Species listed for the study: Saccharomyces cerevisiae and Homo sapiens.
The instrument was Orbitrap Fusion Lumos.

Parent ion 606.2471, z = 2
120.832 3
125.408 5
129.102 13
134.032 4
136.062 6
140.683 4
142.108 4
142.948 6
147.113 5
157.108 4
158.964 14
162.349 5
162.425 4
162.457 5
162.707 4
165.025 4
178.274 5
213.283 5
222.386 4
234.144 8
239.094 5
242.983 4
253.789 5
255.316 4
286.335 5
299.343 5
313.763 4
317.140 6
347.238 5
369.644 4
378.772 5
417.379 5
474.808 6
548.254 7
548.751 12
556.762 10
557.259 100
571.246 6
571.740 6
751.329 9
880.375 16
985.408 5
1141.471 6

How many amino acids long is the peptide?
Peptide length = 9 residues.

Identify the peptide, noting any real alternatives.
  RC[Carbamidomethyl]HS[Phospho]LDESK 98%

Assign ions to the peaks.
ion	m/z
y1	147.113
y2	234.144
b2	317.140
y1-H2O	129.102
b6-H3PO4	751.329
b7-H3PO4	880.375
p-H3PO4²⁺	557.259

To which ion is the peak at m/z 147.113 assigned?
Assignment for m/z 147.113: y1, i.e. the last residue (K), charge 1+.

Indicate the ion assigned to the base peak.
The ion observed at m/z 557.259 is p-H3PO4²⁺. It represents the whole peptide after loss of phosphoric acid.

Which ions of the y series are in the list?
y1 and y2.